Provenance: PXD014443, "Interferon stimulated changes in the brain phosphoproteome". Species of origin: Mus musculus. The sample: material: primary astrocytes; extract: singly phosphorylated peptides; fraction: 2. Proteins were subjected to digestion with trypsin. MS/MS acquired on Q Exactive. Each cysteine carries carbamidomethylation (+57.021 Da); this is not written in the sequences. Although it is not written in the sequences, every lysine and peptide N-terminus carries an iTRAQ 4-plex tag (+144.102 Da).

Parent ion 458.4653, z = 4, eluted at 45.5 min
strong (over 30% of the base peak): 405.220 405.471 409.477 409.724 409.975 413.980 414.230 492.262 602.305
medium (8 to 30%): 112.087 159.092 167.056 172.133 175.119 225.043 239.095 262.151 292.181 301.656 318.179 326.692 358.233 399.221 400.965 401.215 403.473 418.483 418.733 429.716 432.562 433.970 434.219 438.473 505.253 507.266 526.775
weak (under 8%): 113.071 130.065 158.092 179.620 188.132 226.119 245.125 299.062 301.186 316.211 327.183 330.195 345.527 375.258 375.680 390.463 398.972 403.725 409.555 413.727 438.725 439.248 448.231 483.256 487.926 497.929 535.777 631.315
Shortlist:
* GRS[+79.9663]RS[+79.9663]PQRPGWSR 99%
Theoretical neutral mass: 1829.8322 Da | Precursor error: -0.0 ppm | Matched intensity: 29% | Bond coverage: 7 of 12 | Species: Mus musculus | Precursor neutral mass: 1829.832 Da | Order taken from the database: G1-R2, S3-S5, P6-R8
Peak annotations: 175.119 (y1), 262.151 (y2), 448.231 (y3), 505.253 (y4), 602.305 (y5), 301.656 (y5++), 492.262 (y8++), 358.233 (b2), 179.620 (b2++), 158.092 (y1-NH3), 245.125 (y2-NH3), 483.256 (y8-H2O++), 526.775 (y9-H3PO4++), 292.181 (b4-H3PO4++), 375.680 (b5-H3PO4++), 433.970 (precursor-H3PO4++++), 112.087 (imm(R-NH3)), 159.092 (imm(W)), 434.219 (precursor-H3PO4++++ iso1)